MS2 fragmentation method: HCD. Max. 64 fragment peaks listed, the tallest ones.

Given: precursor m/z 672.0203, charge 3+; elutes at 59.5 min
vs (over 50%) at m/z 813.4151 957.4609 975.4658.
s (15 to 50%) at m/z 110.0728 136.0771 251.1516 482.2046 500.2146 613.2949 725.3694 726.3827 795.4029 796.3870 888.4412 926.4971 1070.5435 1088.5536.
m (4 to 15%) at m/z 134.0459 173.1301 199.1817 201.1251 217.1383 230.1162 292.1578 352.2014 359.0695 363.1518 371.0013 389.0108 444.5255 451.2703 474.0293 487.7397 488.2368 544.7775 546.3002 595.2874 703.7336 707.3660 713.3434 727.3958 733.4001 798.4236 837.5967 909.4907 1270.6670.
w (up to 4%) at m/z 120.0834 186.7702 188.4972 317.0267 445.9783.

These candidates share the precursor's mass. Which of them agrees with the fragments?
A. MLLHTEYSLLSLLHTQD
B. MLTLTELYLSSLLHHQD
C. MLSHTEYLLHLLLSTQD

The answer is A.

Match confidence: 0.99
Matched peaks:
110.0728 → H immonium
134.0459 → y1
136.0771 → Y immonium
173.1301 → internal-SL-CO
201.1251 → internal-SL
217.1383 → a2
230.1162 → internal-TQ
251.1516 → internal-LH
352.2014 → internal-LHT
363.1518 → y3
451.2703 → internal-SLLH
482.2046 → y4-H2O
488.2368 → b8^2
500.2146 → y4
544.7775 → b9^2
595.2874 → y5-H2O
613.2949 → y5
707.3660 → b6-H2O
725.3694 → b6
726.3827 → y6
795.4029 → y7-H2O
796.3870 → y7-NH3
813.4151 → y7
888.4412 → b7
926.4971 → y8
957.4609 → b8-H2O
975.4658 → b8
1070.5435 → b9-H2O
1088.5536 → b9
1270.6670 → b11-H2O